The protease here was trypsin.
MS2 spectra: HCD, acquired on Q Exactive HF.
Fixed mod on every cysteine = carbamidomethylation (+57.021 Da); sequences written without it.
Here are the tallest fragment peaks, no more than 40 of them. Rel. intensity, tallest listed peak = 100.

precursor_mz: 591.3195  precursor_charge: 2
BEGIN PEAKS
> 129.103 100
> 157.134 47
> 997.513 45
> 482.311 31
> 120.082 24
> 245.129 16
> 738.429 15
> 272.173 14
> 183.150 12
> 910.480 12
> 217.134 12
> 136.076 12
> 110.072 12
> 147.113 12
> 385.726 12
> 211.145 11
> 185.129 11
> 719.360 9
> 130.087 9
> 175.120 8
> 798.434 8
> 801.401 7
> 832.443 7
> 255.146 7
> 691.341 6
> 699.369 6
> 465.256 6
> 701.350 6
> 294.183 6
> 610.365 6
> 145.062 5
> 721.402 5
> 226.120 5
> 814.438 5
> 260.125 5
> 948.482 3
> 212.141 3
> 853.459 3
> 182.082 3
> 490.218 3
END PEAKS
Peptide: AISGDQQPLPR, confident, 99%
Chemical formula: C50H84N16O17
Monoisotopic mass: 1180.6200 Da
Error: +3.7 ppm
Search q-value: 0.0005
Measured neutral mass: 1180.624 Da
Peak identities:
157.134  a2
175.120  y1
185.129  b2
255.146  y2-NH3
272.173  y2
482.311  y4
610.365  y5
721.402  y6-NH3
738.429  y6
853.459  y7
997.513  y9